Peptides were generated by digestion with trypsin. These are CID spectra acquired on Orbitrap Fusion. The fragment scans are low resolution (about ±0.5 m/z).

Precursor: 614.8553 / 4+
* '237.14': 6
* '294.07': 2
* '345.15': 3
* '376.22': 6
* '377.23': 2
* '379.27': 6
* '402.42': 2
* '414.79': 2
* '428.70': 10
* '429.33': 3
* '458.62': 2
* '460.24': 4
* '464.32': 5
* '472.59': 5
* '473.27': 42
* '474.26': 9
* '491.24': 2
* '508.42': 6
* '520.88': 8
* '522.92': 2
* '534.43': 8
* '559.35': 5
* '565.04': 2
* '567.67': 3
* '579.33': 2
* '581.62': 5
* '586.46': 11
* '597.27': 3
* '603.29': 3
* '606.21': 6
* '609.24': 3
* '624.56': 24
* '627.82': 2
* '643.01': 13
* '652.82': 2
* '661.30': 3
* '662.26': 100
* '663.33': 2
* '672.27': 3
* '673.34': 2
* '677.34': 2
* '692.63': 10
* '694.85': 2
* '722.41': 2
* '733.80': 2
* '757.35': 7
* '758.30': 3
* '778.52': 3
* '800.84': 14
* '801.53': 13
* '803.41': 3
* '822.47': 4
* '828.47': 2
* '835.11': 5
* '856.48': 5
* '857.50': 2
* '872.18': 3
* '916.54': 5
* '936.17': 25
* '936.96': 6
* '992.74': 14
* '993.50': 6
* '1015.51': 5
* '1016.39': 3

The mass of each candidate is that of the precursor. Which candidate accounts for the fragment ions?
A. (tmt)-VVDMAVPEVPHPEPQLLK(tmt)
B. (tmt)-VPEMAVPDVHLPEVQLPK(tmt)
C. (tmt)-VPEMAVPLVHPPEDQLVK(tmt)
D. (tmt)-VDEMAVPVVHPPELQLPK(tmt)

B, which is (tmt)-VPEMAVPDVHLPEVQLPK(tmt).

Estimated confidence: very high
Ions assigned: 237.14 is y2²⁺ | 376.22 is y1 | 377.23 is y1 13C | 428.70 is b6²⁺ | 473.27 is y2 | 474.26 is y2 13C | 586.46 is y3 | 652.82 is b10²⁺ | 694.85 is y10²⁺ | 757.35 is b5 | 758.30 is b5 13C | 800.84 is y12²⁺ | 822.47 is b13²⁺ | 828.47 is a6 | 856.48 is b6 | 857.50 is b6 13C | 936.17 is b15²⁺ | 992.74 is b16²⁺